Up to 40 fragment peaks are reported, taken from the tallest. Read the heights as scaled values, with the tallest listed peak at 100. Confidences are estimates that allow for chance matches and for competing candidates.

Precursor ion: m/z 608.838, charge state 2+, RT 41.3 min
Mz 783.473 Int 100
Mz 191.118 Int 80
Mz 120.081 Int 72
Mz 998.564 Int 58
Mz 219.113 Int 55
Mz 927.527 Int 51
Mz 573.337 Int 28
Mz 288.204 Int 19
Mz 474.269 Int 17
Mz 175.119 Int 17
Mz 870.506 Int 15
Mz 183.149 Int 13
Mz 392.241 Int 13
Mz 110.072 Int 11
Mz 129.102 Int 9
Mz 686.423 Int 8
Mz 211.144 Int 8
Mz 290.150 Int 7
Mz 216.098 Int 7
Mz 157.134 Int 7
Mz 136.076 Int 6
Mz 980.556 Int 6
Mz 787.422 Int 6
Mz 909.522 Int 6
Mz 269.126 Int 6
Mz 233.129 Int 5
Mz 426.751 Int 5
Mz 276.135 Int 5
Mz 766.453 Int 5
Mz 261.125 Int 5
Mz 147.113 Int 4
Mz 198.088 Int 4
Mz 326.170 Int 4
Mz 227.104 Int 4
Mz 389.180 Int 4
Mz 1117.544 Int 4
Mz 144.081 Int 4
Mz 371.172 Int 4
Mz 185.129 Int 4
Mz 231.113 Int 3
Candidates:
#1 AFAGSPIVGEIR (99%)
Modifications: none | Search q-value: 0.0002
Fragment annotation: y7 = 783.473 | a2 = 191.118 | imm. F = 120.081 | y10 = 998.564 | b2 = 219.113 | y9 = 927.527 | y5 = 573.337 | y2 = 288.204 | y4 = 474.269 | y1 = 175.119 | y8 = 870.506 | PI-28 internal = 183.149 | y7^2+ = 392.241 | y6 = 686.423 | PI internal = 211.144 | b3 = 290.150 | AGS internal = 216.098 | y10-18 = 980.556 | y9-18 = 909.522 | y8-18^2+ = 426.751 | FAG internal = 276.135 | y7-17 = 766.453 | AGS-18 internal = 198.088

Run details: Species: Triticum aestivum. Experimental condition: material: protoplasts; genotype: transient expression of TaSGT1-GFP; treatment: bait TaSGT1-GFP; time: 16 h after transfection; extract: immunoprecipitation eluate. Enzymatic digestion was performed using trypsin. Fragmented by HCD.